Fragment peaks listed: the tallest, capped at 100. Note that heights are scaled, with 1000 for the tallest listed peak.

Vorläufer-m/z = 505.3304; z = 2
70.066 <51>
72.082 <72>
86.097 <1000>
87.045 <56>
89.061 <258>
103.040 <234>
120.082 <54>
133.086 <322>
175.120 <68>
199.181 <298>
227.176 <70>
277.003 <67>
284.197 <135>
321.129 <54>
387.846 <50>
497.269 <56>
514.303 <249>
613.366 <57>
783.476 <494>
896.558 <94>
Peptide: ILGLVPLER (confident, 99%)
Elemental formula: C47H84N12O12 | Matched intensity: 71% | Bond coverage: 6 of 8 | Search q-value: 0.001 | Observed mass: 1008.646 Da | Order not fixed by the main ion series: P6-E8
Annotated peaks:
P immonium: 70.07
V immonium: 72.08
L/I immonium: 86.10
y1: 175.12
a2: 199.18
b2: 227.18
b3: 284.20
y4-NH3: 497.27
y4: 514.30
y5: 613.37
y7: 783.48
y8: 896.56

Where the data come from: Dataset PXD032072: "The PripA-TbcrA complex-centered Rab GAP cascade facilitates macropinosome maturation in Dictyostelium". Taxonomy: Dictyostelium discoideum. The peptides come from proteins digested with trypsin. Tandem mass spectra were obtained on Q Exactive by means of HCD fragmentation.